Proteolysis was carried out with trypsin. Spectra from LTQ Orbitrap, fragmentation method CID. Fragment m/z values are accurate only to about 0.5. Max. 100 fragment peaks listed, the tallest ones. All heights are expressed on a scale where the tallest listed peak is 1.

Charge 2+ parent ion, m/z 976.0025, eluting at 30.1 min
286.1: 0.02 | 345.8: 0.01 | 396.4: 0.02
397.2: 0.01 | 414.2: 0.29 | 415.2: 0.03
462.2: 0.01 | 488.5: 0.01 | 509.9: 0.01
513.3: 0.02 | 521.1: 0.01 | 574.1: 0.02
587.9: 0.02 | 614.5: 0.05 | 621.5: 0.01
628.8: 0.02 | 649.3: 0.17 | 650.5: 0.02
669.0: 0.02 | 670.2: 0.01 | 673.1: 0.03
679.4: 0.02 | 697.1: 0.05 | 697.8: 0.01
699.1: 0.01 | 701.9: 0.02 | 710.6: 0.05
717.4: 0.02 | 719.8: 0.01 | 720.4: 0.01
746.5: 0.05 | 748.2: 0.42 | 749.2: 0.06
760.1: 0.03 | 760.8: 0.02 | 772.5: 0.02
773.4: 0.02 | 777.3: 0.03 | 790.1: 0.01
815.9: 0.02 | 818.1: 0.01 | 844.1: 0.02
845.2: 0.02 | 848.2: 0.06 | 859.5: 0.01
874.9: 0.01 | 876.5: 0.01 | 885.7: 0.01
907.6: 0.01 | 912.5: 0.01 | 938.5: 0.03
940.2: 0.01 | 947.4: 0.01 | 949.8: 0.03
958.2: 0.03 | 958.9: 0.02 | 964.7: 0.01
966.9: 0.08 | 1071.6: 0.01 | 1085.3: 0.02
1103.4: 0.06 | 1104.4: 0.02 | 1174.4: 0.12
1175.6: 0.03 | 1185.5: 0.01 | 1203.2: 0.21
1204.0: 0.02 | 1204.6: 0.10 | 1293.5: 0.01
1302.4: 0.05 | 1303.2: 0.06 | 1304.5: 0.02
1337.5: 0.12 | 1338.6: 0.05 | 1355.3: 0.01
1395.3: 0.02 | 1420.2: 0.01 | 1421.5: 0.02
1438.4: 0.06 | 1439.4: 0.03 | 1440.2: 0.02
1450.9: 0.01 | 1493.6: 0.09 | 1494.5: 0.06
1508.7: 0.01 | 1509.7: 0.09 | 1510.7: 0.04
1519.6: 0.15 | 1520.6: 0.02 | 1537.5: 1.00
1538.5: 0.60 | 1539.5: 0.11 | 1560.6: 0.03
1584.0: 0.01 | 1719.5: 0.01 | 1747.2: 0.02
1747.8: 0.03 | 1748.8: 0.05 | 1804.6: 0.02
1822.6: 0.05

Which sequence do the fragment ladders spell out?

The precursor appears at m/z 976.0025 with charge 2+; its neutral mass is 1949.990 Da.

The y-ion series, read from the C-terminus, with a start of 19.018 (water plus a proton):
y? 414.2: +395.2 = an unassigned stretch
y? 513.3: +99.1 = V
y? 777.3: +264.0 = possibly T + Y (order not shown)
y? 848.2: +70.9 = A
y? 1203.2: +355.0 = an unassigned stretch
y? 1302.4: +99.2 = V
y? 1560.6: +258.2 = a gap consistent with E + E
What remains between the final y ion and the whole peptide (MH+)? 390.4 = an unassigned stretch

b series, read from the N-terminus, beginning at a proton (1.007):
b? 649.3: +648.3 = an unassigned stretch
b? 748.2: +98.9 = V
b? 845.2: +97.0 = P
b? 1103.4: +258.2 = a gap consistent with E + E
b? 1174.4: +71.0 = A
b? 1337.5: +163.1 = Y
b? 1438.4: +100.9 = T
b? 1537.5: +99.1 = V
b? 1747.8: +210.3 = possibly L/I + P (order not shown)
b? 1804.6: +56.8 = G
Gap between the last b ion and the whole peptide (MH+, less water): 128.4 = K/Q

Sequence with mass gaps: (390.4 Da)(258.2 Da)VP(258.2 Da)AYTV(210.3 Da)G(K/Q).

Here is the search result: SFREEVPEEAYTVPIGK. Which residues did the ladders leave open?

390.4 Da is SFR, whose residues add up to 390.202.
258.2 Da is EE, whose residues add up to 258.085.
258.2 Da is EE, whose residues add up to 258.085.
210.3 Da is PI, whose residues add up to 210.137.
Total: 1949.973 Da calculated, 1949.990 Da from the precursor.

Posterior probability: 99%
Ion assignments: 414.2 y4, 415.2 y4 isotope, 513.3 y5, 649.3 b5, 748.2 b6, 749.2 b6 isotope, 777.3 y7, 845.2 b7, 848.2 y8, 966.9 parent-H2O++, 1103.4 b9, 1104.4 b9 isotope, 1174.4 b10, 1203.2 y11, 1204.0 y11 isotope, 1302.4 y12, 1337.5 b11, 1338.6 b11 isotope, 1438.4 b12, 1439.4 b12 isotope, 1509.7 a13, 1519.6 b13-H2O, 1537.5 b13, 1538.5 b13 isotope, 1560.6 y14, 1747.8 b15, 1804.6 b16